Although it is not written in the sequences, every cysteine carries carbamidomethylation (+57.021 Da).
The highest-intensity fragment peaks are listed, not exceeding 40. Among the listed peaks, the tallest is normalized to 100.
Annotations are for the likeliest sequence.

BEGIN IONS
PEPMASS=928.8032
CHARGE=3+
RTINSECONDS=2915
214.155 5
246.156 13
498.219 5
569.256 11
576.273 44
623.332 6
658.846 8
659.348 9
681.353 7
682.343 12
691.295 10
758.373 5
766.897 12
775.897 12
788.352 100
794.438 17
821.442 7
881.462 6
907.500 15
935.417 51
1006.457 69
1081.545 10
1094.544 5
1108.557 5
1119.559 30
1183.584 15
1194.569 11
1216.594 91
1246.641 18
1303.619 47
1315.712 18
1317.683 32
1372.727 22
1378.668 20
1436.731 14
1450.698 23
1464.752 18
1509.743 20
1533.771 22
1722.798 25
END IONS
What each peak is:
246.156  y_2 +AR
576.273  y_6
691.295  y_7 +D
788.352  y_8 +P
935.417  y_9 +F
1006.457  y_10 +A
1119.559  y_11 +I
1216.594  y_12 +P
1303.619  y_13 +S
1450.698  y_14 +F
1722.798  y_17 +SNA
498.219  b_5-NH3
569.256  b_6-NH3
681.353  b_7-H2O
682.343  b_7-NH3
794.438  b_8-H2O
1246.641  b_12-NH3
623.332  b_12-H2O(2+)
1317.683  b_13-NH3
658.846  b_13-H2O(2+)
659.348  b_13-NH3(2+)
1464.752  b_14-NH3
775.897  b_15-H2O(2+)
881.462  b_17-NH3(2+)
214.155  a_2
Sequence: QLGTDALILHSNAFSPIAFPDGSADAR 0.90
Modifications: none; Elemental formula: C123H190N34O40; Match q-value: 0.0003; Observed mass: 2783.388 Da

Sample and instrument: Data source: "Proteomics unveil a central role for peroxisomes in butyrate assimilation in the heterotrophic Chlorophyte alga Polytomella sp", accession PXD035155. The sample derives from Polytomella sp. SAG 198.80. The sample: strain: SAG 198.80; material: cells; medium: HBP medium with butyrate (1 gC/L); time: exponential growth phase. Digestion enzyme: trypsin. Instrument: Q Exactive HF.